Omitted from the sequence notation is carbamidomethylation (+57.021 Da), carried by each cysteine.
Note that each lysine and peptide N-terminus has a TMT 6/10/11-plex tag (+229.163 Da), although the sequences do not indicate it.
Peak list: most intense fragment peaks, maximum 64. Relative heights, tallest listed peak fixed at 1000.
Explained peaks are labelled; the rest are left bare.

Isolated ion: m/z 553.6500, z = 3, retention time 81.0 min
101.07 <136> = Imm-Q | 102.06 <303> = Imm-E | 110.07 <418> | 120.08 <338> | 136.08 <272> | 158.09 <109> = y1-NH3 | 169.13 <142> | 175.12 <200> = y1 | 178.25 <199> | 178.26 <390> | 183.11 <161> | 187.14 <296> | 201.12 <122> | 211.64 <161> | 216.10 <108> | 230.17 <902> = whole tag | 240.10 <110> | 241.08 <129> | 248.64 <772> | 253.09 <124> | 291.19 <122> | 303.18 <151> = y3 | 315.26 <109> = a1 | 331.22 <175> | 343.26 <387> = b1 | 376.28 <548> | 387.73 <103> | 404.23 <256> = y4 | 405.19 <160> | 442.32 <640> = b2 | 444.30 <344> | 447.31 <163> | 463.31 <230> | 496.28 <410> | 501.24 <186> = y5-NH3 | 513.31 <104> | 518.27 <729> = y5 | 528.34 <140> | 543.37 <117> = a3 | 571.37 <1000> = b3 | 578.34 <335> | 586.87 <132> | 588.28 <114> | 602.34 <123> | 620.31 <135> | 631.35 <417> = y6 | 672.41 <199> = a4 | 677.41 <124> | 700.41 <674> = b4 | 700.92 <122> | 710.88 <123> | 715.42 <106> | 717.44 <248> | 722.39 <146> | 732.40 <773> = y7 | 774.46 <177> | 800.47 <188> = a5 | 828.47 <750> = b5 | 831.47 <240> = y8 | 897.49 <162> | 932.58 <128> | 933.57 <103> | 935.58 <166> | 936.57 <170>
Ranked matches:
1. LVEEQVTLNTAGR (confidence 99%)
PTMs: only the fixed ones | Chemical formula: C68[13C]4H124N19[15N]O24 | Calculated mass: 1657.9202 Da | Intensity explained: 49% | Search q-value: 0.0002 | Source protein: tRNA pseudouridine synthase A (truA, B8FTY6) | Taxon: Desulfitobacterium hafniense

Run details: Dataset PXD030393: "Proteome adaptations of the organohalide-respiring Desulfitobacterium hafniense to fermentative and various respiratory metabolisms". Source species: Desulfitobacterium hafniense DCB-2. The sample: strain: DCB-2; material: cells; extract: OFF-Gel peptide fraction; fraction: 02. Digest: trypsin. Mass spectrometer: Orbitrap Fusion Lumos. Fragmentation method: HCD.